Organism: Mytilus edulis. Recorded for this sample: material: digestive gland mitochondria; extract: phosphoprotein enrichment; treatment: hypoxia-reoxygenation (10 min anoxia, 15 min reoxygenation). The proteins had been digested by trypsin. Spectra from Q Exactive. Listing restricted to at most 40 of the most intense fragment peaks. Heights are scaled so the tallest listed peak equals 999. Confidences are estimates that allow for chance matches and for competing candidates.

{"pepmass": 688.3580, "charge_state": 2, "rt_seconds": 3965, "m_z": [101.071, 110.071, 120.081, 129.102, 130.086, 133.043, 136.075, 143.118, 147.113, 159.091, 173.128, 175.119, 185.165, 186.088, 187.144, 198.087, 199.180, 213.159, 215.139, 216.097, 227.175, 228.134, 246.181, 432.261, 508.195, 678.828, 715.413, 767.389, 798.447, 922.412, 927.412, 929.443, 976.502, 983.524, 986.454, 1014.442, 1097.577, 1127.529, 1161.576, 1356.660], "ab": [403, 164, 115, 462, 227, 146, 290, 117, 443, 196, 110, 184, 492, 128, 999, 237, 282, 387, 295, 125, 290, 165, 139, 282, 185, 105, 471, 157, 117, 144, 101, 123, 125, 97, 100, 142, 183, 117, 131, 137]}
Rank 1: TLNANM(ox)PSVWVK - very high
Mods: oxidation on M6; Precursor error: +3.5 ppm; Precursor neutral mass: 1374.701 Da; Residues the ladder does not order: T1-L2, N3-M6, P7-V9
Fragment assignments: 147.113 = y1; 246.181 = y2; 432.261 = y3; 715.413 = y6; 1161.576 = y10; 215.139 = b2; 129.102 = y1-18; 130.086 = y1-17; 798.447 = y7-64; 983.524 = y9-64; 1097.577 = y10-64; 187.144 = a2; 159.091 = imm. W